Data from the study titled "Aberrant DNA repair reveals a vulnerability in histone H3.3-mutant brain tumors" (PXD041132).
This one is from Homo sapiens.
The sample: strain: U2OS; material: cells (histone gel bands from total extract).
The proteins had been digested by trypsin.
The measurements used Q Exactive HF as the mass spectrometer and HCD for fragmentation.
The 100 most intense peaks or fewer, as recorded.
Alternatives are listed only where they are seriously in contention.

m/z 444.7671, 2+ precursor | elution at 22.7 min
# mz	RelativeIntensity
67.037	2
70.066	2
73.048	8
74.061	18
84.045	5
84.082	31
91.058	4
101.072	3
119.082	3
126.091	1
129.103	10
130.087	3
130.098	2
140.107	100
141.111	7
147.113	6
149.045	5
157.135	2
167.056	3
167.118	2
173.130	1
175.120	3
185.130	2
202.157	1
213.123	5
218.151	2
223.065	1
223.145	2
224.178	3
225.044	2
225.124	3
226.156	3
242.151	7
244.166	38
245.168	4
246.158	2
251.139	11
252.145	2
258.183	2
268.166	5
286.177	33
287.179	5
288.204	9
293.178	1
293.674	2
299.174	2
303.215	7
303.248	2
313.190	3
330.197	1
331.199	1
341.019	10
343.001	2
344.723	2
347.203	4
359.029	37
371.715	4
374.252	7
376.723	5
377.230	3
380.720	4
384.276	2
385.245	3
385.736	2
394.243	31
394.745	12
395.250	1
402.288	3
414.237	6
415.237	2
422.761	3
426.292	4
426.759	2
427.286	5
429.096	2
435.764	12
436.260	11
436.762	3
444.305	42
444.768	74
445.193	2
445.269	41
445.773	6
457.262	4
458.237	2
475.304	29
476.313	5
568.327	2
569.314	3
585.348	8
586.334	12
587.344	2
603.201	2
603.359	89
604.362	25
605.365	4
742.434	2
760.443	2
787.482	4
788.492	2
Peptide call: TK(+56.03)QTARK, 90%
PTMs: propionylation on K2
Elemental formula: C37H69N13O12
Theoretical neutral mass: 887.5189 Da
Error: +0.9 ppm
Explained intensity: 56%
Cleavages seen: 6 of 6
Observed mass: 887.520 Da
Order not fixed by the main ion series: none
Peaks accounted for: 74.061 -> a1, 84.045 -> immonium Q-NH3, 84.082 -> immonium K-NH3, 101.072 -> immonium Q, 129.103 -> y1-H2O, 130.087 -> y1-NH3, 147.113 -> y1, 258.183 -> a2, 268.166 -> b2-H2O, 286.177 -> b2, 287.179 -> b2 iso1, 293.178 -> y5-H2O(2+), 293.674 -> y5-NH3(2+), 303.215 -> y2, 313.190 -> internal K(+56.03)Q, 371.715 -> b6(2+), 374.252 -> y3, 394.243 -> y6(2+), 394.745 -> y6(2+) iso1, 395.250 -> y6(2+) iso2, 414.237 -> b3, 415.237 -> b3 iso1, 435.764 -> parent-H2O(2+), 436.260 -> parent-NH3(2+), 436.762 -> parent-NH3(2+) iso1, 444.768 -> parent(2+), 445.269 -> parent(2+) iso1, 445.773 -> parent(2+) iso2, 475.304 -> y4, 585.348 -> y5-H2O, 586.334 -> y5-NH3, 603.359 -> y5, 604.362 -> y5 iso1, 605.365 -> y5 iso2, 787.482 -> y6, 788.492 -> y6 iso1